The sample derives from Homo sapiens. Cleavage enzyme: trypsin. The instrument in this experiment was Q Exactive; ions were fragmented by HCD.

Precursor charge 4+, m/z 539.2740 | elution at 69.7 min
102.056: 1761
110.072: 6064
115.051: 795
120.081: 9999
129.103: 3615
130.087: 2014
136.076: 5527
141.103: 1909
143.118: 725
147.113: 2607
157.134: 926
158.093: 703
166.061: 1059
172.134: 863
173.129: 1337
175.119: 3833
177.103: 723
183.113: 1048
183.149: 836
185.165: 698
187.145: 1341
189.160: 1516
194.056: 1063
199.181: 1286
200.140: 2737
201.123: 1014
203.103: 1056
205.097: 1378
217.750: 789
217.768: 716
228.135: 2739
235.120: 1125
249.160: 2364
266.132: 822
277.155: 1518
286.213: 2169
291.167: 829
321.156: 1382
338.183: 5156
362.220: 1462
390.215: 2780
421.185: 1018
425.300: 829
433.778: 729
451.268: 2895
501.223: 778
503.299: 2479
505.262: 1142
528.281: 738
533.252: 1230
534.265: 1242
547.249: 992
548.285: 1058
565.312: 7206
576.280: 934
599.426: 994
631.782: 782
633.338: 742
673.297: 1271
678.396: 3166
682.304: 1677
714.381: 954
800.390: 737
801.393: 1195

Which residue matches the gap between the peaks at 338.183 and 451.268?
The peaks are 113.085 apart, matching leucine or isoleucine (L/I) with residue mass 113.084.

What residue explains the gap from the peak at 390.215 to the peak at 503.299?
The residue mass of leucine or isoleucine (L/I) is 113.084, which matches the gap of 113.084.

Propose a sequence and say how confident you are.
K[GG]FISSEGDHM[Oxidation]TLLNIYR (99%)

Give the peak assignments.
102.056 E immonium, 110.072 H immonium, 120.081 F immonium, 136.076 Y immonium, 158.093 y1-NH3+, 173.129 internal IS-CO, 175.119 y1+, 183.113 internal IS-H2O, 200.140 internal LN-CO, 201.123 internal IS, 228.135 internal LN, 249.160 internal IY-CO, 277.155 internal IY, 321.156 y2-NH3+, 338.183 y2+, 362.220 a2+, 390.215 b2+, 451.268 y3+, 503.299 b3+, 548.285 y4-NH3+, 565.312 y4+, 631.782 b10++, 673.297 b11-H2O++, 678.396 y5+, 682.304 b11++

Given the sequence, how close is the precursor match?
We calculate m/z 539.2717, so the error is +4.3 ppm.

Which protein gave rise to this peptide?
ATP-dependent RNA helicase DHX33 (DHX33, Q9H6R0), residues 551 to 567.